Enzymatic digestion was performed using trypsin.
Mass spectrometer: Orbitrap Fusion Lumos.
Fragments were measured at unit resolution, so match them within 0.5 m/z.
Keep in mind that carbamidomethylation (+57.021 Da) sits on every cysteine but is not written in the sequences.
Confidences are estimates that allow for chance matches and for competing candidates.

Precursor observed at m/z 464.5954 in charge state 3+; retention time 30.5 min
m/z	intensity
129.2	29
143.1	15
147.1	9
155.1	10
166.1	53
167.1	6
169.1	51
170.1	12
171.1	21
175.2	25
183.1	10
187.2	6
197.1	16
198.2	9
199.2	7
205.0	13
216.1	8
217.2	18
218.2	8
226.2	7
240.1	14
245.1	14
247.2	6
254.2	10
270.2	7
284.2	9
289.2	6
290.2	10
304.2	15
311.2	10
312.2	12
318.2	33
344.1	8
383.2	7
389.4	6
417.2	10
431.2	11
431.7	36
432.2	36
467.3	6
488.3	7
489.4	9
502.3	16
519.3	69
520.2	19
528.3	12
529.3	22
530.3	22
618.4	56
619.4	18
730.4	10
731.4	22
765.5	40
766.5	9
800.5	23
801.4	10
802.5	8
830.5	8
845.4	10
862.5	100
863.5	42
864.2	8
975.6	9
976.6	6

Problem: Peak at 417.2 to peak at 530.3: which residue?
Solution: The difference is 113.1, which corresponds to leucine or isoleucine (L/I), residue mass 113.1.

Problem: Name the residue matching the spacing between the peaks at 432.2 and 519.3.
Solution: The residue mass of serine (S) is 87.0, which matches the gap of 87.1.

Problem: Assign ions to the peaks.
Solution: 175.2 is y1; 432.2 is y3; 519.3 is y4; 618.4 is y5; 765.5 is y6; 383.2 is y6²⁺; 862.5 is y7; 431.7 is y7²⁺; 975.6 is y8; 488.3 is y8²⁺; 247.2 is b2; 417.2 is b4; 530.3 is b5; 304.2 is y2 or b3; 502.3 is y4-NH3 or a5; 520.2 is y4 iso1; 619.4 is y5 iso1; 766.5 is y6 iso1; 863.5 is y7 iso1; 976.6 is y8 iso1

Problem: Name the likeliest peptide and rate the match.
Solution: VM(+15.99)GLLPFVSKER, probability 0.99